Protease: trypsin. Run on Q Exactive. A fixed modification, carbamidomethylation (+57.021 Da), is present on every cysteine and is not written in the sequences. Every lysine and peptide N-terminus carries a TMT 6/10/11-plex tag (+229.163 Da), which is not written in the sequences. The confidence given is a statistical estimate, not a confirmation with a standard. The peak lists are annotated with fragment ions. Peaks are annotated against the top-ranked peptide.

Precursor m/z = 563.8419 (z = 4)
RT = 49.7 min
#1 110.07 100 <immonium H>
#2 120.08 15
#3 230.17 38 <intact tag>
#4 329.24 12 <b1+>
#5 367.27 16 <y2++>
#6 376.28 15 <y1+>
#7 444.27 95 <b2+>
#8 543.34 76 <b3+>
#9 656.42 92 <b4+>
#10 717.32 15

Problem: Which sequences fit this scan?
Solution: VDVIHLQEQLDKK
Match confidence: firm

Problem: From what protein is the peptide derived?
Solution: Axonemal dynein light intermediate polypeptide 1 (dnali1, F1Q6H8), residues 94 to 106.

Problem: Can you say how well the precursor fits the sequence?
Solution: Theoretical m/z 563.8450; mass error -5.5 ppm.

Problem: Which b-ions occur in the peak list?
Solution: b1, b2, b3 and b4.